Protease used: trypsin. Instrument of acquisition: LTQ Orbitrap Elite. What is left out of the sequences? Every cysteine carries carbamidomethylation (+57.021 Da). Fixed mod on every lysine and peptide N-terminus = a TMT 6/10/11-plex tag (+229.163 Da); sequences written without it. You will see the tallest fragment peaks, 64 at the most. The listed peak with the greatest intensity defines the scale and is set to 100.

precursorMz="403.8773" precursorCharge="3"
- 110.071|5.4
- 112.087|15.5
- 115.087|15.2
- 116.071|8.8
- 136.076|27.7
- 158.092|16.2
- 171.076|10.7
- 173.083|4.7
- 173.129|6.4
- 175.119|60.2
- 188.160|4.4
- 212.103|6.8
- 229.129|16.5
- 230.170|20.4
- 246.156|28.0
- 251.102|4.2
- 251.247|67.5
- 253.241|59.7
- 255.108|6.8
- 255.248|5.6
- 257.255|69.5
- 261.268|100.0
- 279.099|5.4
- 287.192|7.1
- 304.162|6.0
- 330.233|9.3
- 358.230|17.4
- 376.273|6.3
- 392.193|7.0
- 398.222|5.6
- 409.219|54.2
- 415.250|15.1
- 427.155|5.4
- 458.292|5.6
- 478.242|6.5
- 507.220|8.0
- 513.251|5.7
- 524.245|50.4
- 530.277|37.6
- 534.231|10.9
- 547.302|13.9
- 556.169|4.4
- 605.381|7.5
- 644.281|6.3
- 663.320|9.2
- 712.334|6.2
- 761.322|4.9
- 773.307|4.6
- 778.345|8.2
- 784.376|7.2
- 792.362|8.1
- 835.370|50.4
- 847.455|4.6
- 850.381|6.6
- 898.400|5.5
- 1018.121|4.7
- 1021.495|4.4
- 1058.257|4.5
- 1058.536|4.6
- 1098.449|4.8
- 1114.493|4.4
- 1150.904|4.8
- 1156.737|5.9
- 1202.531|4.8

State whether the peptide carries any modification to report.
None to report.

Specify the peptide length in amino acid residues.
The peptide has 8 residues.

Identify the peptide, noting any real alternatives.
QGDRDYAR, probability 0.99

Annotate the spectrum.
175.12 -> y1 | 246.16 -> y2 | 409.22 -> y3 | 524.25 -> y4 | 358.23 -> b1 | 415.25 -> b2 | 530.28 -> b3 | 158.09 -> y1-NH3 | 229.13 -> y2-NH3 | 392.19 -> y3-NH3 | 507.22 -> y4-NH3 | 663.32 -> y5-NH3 | 778.35 -> y6-NH3 | 835.37 -> y7-NH3 | 398.22 -> b2-NH3 | 513.25 -> b3-NH3 | 784.38 -> b5-NH3 | 330.23 -> a1 | 251.10 -> int(DY-CO) | 279.10 -> int(DY) | 112.09 -> immonium R-NH3 | 136.08 -> immonium Y | 230.17 -> tag ion

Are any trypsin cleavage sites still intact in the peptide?
After R4; 1 in total.

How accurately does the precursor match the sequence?
We calculate m/z 403.8773, so the error is 0.0 ppm.